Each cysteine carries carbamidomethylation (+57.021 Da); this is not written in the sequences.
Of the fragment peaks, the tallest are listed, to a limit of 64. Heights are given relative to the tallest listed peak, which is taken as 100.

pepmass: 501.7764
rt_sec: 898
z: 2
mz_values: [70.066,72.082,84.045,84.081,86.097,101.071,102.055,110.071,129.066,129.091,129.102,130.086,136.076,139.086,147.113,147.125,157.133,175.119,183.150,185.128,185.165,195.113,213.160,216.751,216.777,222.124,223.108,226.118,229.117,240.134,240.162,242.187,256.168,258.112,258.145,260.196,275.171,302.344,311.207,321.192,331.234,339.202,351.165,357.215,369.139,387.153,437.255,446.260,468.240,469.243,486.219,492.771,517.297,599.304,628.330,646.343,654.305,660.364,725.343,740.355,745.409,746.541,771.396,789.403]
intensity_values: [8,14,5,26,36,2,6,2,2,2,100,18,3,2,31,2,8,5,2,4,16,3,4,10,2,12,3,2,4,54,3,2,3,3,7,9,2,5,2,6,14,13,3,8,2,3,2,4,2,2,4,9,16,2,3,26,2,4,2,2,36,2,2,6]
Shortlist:
#1 EKVEADALK, 0.99
Modified residues: none | Calculated monoisotopic mass: 1001.5393 Da | Matched intensity: 78% | Precursor neutral mass: 1001.538 Da
Assignments:
y1-H2O: 129.102
b2-H2O: 240.134
y7: 745.409
imm. L/I: 86.097
y1: 147.113
imm. K-NH3: 84.081
y6: 646.343
y1-NH3: 130.086
y5: 517.297
y3: 331.234
imm. V: 72.082
b3-H2O: 339.202
precursor-H2O²⁺: 492.771
y2: 260.196
int AL-CO: 157.133
b3: 357.215
b2: 258.145
a1: 102.055
imm. E-H2O: 84.045
int AL: 185.128
y4: 446.260
int VE: 229.117
int EADA: 387.153
y6-H2O: 628.330
y8²⁺: 437.255
b6-H2O: 654.305
y2-H2O: 242.187
b4-H2O: 468.240
b7-H2O: 725.343

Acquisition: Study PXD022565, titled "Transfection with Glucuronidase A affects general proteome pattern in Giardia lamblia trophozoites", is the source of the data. The analysed material came from Giardia duodenalis assemblage B. Sample details: strain: WBC6; material: trophozoites; genotype: wild type (untransfected); medium: modified TYI-S-33. The proteins had been digested by trypsin. Instrument = Q Exactive HF; fragmentation = HCD.